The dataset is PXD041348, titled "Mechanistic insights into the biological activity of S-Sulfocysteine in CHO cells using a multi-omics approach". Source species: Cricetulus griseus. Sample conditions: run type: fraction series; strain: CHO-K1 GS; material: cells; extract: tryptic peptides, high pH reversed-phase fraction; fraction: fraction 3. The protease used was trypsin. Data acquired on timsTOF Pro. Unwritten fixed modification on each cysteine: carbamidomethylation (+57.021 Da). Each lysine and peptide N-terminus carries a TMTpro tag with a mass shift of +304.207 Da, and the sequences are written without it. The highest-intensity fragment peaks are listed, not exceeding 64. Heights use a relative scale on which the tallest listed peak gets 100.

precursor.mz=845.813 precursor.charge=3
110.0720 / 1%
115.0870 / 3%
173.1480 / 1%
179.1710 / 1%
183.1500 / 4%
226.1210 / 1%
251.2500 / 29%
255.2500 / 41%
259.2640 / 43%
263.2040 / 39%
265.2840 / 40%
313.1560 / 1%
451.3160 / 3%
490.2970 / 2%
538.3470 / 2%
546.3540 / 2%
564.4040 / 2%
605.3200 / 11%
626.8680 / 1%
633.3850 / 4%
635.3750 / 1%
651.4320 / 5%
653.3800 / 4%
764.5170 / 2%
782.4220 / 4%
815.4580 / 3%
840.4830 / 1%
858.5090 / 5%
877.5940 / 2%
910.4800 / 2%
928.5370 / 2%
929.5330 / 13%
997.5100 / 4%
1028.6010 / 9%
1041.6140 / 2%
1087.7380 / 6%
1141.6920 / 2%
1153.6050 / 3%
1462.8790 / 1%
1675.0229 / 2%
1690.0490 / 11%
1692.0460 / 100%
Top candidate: LQSPQAVLQLGVSQEDSK (0.90)
PTMs: only the fixed ones
Chemical formula: C98[13C]14H189N25[15N]4O36
Bond coverage: 13 of 17
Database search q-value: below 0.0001
Residues the ladder does not order: L1-Q2, P4-Q5, Q9-L10, G11-V12
Fragment ions:
y1	451.3160
y2	538.3470
b2	546.3540
b3	633.3850
y3-H2O	635.3750
y3	653.3800
y4	782.4220
b5-H2O	840.4830
b5	858.5090
y5	910.4800
b6	929.5330
y6	997.5100
b7	1028.6010
b8	1141.6920
y8	1153.6050